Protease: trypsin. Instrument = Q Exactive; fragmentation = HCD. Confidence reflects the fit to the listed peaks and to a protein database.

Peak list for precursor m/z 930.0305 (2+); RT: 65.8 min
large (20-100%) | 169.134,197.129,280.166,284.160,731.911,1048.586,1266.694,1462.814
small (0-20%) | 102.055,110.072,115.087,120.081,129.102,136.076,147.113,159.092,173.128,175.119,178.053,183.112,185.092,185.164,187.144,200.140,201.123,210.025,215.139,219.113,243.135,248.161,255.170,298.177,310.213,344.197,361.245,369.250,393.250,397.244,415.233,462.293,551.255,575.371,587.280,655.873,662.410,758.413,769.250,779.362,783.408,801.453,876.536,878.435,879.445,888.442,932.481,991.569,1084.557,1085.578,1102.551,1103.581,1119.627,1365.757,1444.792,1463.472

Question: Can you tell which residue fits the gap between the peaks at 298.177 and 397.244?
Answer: With a residue mass of 99.068, valine (V) matches the gap of 99.067.

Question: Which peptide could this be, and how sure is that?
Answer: ISPVPVFAGDTISLTITK - firm, 99%

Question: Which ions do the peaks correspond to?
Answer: 120.081 F immonium, 129.102 y1-H2O, 147.113 y1, 169.134 int. PV-CO, 173.128 a2, 183.112 b2-H2O, 185.092 int. SP, 187.144 int. TI-CO, 197.129 int. PV, 201.123 b2, 215.139 int. TI, 219.113 int. FA, 248.161 y2, 280.166 b3-H2O, 284.160 int. SPV, 298.177 b3, 344.197 int. PVF, 361.245 y3, 369.250 a4, 393.250 int. PVPV, 397.244 b4, 415.233 int. PVFA, 462.293 y4, 575.371 y5, 587.280 int. PVFAGD, 662.410 y6, 731.911 y14²⁺, 876.536 y8, 991.569 y9, 1048.586 y10, 1084.557 b11, 1119.627 y11, 1266.694 y12, 1365.757 y13, 1444.792 y14-H2O, 1462.814 y14

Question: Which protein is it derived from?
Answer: Fibulin 2 (FBLN2, A0ABI7XDU6), residues 1145 to 1162.

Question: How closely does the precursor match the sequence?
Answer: Compared with the calculated m/z (930.0299), the error amounts to +0.7 ppm.

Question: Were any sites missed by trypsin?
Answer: Missed cleavages: none.

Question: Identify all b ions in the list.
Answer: b2, b3, b4 and b11.